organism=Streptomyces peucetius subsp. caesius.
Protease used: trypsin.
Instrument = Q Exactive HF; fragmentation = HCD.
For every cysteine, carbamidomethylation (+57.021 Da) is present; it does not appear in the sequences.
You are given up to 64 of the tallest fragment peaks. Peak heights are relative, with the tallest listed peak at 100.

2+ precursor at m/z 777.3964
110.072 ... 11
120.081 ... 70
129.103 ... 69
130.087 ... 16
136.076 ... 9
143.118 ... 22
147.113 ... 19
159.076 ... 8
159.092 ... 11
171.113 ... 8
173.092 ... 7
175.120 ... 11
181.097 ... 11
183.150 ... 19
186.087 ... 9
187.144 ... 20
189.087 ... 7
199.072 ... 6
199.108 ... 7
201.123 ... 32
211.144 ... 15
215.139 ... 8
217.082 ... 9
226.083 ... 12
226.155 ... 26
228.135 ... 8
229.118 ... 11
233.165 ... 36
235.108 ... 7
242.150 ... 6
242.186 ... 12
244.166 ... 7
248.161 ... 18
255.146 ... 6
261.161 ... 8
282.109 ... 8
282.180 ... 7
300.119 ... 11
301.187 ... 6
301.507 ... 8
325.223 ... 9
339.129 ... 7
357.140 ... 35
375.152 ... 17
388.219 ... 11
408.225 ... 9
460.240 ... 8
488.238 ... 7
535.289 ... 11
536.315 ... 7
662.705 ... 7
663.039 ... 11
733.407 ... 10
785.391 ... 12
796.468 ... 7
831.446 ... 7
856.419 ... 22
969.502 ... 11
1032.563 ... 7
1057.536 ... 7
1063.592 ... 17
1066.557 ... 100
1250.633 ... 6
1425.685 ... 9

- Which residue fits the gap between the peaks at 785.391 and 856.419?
  The gap amounts to 71.028; the matching residue is alanine (A) at residue mass 71.037.

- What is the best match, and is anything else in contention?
  DTTGLPLASYFSGPK (confident)

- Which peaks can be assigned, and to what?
  120.08 F immonium
129.10 y1-H2O
130.09 y1-NH3
136.08 Y immonium
143.12 int(GL-CO)
147.11 y1
159.08 int(TG)
171.11 int(GL)
183.15 int(LP-CO)
189.09 a2
199.07 b2-H2O
211.14 int(LP)
217.08 b2
226.16 y2-H2O
235.11 int(FS)
244.17 y2
282.18 int(PLA)
300.12 b3-H2O
301.19 y3
357.14 b4-H2O
375.15 b4
388.22 y4
460.24 a5
488.24 b5
535.29 y5
785.39 y7
856.42 y8
969.50 y9
1066.56 y10

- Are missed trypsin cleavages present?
  No.

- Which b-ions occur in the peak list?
  b2, b4 and b5.

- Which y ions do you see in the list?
  y1, y2, y3, y4, y5, y7, y8, y9 and y10.

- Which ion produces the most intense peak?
  The peak at m/z 1066.557 comes from y10, that is, the last 10 residues (PLASYFSGPK), charge 1+.